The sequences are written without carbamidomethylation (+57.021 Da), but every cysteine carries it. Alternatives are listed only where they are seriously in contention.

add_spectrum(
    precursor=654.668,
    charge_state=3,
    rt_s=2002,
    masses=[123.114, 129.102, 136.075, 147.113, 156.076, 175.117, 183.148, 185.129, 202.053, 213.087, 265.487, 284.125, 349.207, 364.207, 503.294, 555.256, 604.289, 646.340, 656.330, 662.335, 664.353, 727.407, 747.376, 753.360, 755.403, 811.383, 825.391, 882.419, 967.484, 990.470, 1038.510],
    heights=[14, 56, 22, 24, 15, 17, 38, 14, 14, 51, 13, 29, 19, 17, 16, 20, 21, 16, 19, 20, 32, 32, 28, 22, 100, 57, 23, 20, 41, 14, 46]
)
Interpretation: IVDRDGVPDAIM[Oxidation]TVDTTK (prob. 0.90)
Calculated mass: 1960.9776 Da; Bond coverage: 8 of 17; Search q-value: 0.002; Species: Caenorhabditis elegans; Neutral mass: 1960.982 Da
Fragment annotation:
* 147.113 = y1+ +K
* 349.207 = y3+ +TT
* 664.353 = y6+ +TVD
* 811.383 = y7+ +M[Oxidation]
* 604.289 = y11++
* 656.330 = b6+
* 755.403 = b7+ +V
* 967.484 = b9+ +PD
* 1038.510 = b10+ +A
* 129.102 = y1-H2O+
* 646.340 = y6-H2O+
* 727.407 = a7+
* 185.129 = internal AI
* 213.087 = internal PD
* 284.125 = internal PDA

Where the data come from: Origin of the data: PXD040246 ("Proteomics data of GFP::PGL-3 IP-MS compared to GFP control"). In terms of species, the sample is from Caenorhabditis elegans. Conditions of this sample: material: embryos; treatment: heat stress (26 °C); extract: GFP-Trap immunoprecipitation. The protein sample was treated with trypsin for digestion. How were the spectra acquired? On Orbitrap Exploris 480, using HCD.